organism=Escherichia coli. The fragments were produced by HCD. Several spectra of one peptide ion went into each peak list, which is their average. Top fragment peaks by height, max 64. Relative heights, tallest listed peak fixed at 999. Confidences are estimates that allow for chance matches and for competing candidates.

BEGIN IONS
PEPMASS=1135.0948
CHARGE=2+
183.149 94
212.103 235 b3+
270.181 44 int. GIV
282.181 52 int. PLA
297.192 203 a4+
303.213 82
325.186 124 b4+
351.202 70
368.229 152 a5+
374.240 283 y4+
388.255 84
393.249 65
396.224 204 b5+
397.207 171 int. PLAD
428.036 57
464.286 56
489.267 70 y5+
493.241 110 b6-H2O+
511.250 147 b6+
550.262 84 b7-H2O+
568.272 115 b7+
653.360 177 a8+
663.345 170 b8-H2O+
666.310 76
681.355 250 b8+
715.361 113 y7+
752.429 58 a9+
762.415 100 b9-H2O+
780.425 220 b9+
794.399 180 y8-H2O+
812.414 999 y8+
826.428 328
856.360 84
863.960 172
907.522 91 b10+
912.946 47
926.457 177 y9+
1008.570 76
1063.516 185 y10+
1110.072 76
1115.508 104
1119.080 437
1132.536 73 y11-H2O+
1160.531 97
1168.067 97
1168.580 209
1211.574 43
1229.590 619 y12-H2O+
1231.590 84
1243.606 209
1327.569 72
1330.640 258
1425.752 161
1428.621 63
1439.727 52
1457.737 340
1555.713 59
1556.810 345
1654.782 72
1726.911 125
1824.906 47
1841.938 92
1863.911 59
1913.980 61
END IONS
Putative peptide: GGPLADGIVI(+14.02)T(+14.02)PSHNPPEDGGIK (confidence 99%)
Formula: C100H161N27O33
Protein: Phosphoglucomutase (pgm, P36938)
Protein's organism: Escherichia coli
Residues the ladder does not order: G1-P3, T11-S13, P17-E18, G20-K23